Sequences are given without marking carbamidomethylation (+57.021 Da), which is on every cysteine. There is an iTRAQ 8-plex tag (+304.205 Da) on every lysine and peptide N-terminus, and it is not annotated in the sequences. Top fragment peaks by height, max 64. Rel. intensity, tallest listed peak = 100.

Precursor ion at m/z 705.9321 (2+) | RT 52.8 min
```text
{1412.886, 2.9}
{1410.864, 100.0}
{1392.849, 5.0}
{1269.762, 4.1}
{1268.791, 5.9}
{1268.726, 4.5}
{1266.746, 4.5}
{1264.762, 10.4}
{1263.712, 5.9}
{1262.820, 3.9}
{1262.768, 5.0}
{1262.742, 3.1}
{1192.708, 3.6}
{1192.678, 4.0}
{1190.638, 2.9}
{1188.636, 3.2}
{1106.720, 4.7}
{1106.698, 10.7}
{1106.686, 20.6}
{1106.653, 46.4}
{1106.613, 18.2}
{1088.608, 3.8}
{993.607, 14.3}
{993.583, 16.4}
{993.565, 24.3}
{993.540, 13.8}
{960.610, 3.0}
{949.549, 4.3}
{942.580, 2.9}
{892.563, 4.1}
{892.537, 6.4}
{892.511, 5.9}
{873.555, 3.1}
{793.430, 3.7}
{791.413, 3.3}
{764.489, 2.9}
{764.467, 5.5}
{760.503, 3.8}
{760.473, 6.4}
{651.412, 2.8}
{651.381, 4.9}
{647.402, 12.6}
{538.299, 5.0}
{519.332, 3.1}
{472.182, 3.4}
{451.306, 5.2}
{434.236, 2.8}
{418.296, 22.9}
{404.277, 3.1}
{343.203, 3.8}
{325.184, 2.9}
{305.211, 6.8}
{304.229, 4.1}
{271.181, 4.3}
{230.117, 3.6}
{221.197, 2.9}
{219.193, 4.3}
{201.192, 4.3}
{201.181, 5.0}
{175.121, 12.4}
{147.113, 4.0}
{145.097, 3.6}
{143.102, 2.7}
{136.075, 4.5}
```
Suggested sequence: LTQILSYLR
Estimated probability: 0.99
Elemental formula: C58[13C]7H111N16[15N]O17 | Precursor mass error: -3.7 ppm | Share of listed intensity explained: 51% | Cleavages seen: 7 of 8 | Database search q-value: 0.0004 | Organism: Felis catus | Measured neutral mass: 1409.850 Da
What each peak is: y1 = 175.121 | y4 = 538.299 | y5 = 651.381 | y6 = 764.467 | y7 = 892.537 | y8 = 993.565 | b1 = 418.296 | b3 = 647.402 | b4 = 760.473 | b5 = 873.555 | b6 = 960.610 | y2-NH3 = 271.181 | y3-NH3 = 434.236 | b6-H2O = 942.580 | b7-NH3 = 1106.653 | p = 1410.864 | imm Y = 136.075 | whole tag = 305.211

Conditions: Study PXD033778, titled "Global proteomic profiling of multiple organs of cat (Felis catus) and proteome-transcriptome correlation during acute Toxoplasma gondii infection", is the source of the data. Source species: Felis catus. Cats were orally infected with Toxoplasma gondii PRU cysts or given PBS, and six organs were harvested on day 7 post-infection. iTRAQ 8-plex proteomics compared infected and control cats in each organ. Experimental condition: time: 7 days post-infection. Proteolysis: trypsin. The measurements were made on TripleTOF 5600.